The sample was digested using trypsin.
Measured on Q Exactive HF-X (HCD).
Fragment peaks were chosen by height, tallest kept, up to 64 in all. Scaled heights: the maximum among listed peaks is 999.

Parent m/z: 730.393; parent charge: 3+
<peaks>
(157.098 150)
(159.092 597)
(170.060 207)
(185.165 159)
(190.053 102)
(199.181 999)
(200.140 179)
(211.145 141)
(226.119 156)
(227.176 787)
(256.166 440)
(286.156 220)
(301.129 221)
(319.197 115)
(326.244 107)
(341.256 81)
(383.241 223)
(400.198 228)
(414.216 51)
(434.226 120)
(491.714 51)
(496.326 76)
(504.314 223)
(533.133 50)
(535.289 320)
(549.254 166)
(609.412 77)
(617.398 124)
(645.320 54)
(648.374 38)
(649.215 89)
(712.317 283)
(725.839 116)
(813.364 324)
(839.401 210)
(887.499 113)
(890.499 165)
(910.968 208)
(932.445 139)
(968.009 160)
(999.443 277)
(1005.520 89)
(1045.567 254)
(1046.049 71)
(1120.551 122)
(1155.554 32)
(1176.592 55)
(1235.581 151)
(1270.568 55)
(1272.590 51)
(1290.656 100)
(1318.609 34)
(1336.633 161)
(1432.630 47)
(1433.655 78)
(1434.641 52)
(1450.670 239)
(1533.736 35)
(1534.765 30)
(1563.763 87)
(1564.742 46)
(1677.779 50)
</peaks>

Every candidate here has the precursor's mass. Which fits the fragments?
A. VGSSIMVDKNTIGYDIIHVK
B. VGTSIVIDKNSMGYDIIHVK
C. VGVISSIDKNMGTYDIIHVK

C, which is VGVISSIDKNMGTYDIIHVK. How many b and y ions does each candidate match? 6 for A, 6 for B and 9 for C.

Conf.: confident, 99%
Interpreted peaks: y3 = 383.241, y4 = 496.326, y5 = 609.412, y7 = 887.499, y9 = 1045.567, y11 = 1290.656, y16(2+) = 910.968, b2 = 157.098, b3 = 256.166
Probably co-isolated: LIVWNINTDDDSGEIGTAKK, charge 3, m/z 730.37; its peaks: b2 = 227.176, b3 = 326.244, y5 = 504.314, y6 = 617.398, y9 = 890.499, y10 = 1005.520, y11 = 1120.551, y12 = 1235.581, y13 = 1336.633, y14 = 1450.670, y15 = 1563.763